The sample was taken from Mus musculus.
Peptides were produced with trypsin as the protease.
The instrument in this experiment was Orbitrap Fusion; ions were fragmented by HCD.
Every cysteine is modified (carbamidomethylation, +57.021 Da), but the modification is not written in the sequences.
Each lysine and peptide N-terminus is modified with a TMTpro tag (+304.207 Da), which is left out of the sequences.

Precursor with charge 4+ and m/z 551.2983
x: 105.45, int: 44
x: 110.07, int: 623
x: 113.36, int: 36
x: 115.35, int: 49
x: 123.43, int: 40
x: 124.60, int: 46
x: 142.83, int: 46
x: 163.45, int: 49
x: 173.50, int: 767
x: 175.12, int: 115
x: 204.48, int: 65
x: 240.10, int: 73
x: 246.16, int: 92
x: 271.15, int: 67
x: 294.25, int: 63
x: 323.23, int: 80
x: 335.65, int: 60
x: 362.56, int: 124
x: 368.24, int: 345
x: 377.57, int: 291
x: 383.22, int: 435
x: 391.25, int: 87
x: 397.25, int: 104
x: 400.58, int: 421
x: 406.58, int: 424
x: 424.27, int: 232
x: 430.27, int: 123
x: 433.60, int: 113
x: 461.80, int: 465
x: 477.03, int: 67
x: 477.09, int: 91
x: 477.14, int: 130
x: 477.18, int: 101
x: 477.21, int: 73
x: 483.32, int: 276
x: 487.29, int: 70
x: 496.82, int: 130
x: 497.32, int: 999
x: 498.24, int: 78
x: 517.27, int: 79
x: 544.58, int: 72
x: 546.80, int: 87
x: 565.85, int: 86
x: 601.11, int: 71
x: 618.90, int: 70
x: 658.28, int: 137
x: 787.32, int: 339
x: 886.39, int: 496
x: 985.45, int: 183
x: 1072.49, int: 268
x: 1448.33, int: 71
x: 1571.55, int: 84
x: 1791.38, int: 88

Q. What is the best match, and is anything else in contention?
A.
1. KANAHSVVECDHAR, probability 99%

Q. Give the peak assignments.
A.
* 175.12 = y1
* 246.16 = y2
* 383.22 = y3
* 498.24 = y4
* 658.28 = y5
* 787.32 = y6
* 886.39 = y7
* 985.45 = y8
* 1072.49 = y9
* 461.80 = b3 2+
* 497.32 = b4 2+
* 565.85 = b5 2+
* 377.57 = b5 3+
* 406.58 = b6 3+
* 546.80 = p-H2O 4+
* 110.07 = Imm-H

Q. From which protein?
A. Kinesin-like protein KIF11 (Kif11, Q6P9P6), residues 33 to 46.

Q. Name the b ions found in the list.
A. b3, b4, b5 and b6.

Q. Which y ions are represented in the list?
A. y1, y2, y3, y4, y5, y6, y7, y8 and y9.

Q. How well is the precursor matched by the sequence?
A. Expected m/z 551.2978; deviation +0.9 ppm.